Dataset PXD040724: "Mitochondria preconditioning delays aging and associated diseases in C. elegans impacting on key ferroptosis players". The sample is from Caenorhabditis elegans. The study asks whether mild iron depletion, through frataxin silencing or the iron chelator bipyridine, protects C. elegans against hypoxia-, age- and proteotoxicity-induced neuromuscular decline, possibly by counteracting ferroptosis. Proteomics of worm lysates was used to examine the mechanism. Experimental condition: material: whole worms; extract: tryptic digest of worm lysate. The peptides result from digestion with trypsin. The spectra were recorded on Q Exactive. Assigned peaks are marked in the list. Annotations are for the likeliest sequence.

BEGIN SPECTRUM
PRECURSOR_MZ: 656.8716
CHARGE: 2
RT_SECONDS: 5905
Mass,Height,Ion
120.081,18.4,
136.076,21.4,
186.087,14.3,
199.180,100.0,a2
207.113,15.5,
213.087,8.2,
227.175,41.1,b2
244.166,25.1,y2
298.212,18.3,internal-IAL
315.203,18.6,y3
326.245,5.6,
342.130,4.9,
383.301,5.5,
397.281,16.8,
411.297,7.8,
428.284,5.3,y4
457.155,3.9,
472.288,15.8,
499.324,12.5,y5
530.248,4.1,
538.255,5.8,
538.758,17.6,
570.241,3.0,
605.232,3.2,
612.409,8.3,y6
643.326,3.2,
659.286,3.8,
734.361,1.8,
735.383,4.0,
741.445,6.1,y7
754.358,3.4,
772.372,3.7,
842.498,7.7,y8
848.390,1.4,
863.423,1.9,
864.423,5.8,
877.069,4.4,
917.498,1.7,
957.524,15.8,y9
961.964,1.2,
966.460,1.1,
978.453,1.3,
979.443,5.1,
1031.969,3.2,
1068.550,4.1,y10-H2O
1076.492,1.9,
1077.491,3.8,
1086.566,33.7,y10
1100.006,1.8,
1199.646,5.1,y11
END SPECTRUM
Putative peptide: LLEDTEIALAPK (0.99)
Chemical formula: C59H101N13O20; Mass error: +0.0 ppm; Matched intensity: 57%; Cleavages seen: 10 of 11; Order taken from the database: P11-K12